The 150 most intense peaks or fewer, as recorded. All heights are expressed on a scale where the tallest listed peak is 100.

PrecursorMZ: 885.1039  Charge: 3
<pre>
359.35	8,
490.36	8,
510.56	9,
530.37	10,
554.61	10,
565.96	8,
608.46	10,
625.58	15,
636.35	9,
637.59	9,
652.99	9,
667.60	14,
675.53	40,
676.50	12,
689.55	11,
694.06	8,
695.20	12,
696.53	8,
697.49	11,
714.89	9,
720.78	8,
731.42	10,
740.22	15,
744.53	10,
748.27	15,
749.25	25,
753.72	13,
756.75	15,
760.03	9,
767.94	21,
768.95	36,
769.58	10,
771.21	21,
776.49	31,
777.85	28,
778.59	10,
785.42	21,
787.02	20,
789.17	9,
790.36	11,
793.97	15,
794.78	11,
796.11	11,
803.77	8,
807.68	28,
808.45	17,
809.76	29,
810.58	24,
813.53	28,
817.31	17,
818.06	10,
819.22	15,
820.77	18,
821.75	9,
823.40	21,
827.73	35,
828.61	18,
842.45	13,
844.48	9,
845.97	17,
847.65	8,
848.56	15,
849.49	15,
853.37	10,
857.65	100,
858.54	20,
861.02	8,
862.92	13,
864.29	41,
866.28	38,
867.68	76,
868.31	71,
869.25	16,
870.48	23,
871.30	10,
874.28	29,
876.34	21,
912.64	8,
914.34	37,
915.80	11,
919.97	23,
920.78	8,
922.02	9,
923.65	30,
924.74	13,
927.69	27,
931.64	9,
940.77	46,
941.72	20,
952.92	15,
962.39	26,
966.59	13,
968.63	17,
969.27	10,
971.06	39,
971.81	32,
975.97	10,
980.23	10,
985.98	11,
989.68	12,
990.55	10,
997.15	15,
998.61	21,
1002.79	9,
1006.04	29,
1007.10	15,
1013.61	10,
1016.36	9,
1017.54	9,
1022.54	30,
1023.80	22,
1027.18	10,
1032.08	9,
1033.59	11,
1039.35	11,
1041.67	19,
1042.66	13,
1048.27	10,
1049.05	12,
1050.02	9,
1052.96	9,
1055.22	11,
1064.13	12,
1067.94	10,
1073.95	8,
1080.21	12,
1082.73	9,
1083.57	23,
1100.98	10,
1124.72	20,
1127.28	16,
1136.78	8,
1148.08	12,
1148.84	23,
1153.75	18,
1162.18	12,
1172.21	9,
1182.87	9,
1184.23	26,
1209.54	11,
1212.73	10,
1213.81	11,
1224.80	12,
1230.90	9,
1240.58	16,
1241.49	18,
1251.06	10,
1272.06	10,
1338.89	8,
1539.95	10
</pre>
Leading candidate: DAQNTLALLTTFNEVDMTNAMALR, probable, 90%
PTMs: none
Formula: C112H185N31O39S2
Error: +0.4 ppm
Bonds covered: 11 of 23
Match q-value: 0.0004
Precursor neutral mass: 2652.290 Da
Order not fixed by the main ion series: D1-T5, L6-L8, F12-V15, N19-A20, A22-R24
Fragment ions:
857.65	y15^2
940.77	b9
675.53	y6
914.34	y16^2
827.73	b8
776.49	y7
1022.54	y9
874.28	b16^2
941.72	b9 iso1
1041.67	b10
828.61	b8 iso1
756.75	y13^2
1042.66	b10 iso1
676.50	y6 iso1
530.37	b5
1082.73	b20^2
1073.95	b20-H2O^2
490.36	y4
359.35	y3

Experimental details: Sample organism: Selaginella moellendorffii. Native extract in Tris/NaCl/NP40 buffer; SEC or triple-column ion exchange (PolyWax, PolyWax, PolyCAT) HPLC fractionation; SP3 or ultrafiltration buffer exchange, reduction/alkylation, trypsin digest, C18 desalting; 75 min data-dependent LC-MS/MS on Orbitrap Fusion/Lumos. Sample conditions: run type: fraction series; material: green tissue; extract: native protein extract, size exclusion chromatography; fraction: SEC fraction 06. The peptides result from digestion with trypsin. The measurements were made on Orbitrap Fusion Lumos. Fragment masses are of low resolution, good to about 0.5 m/z.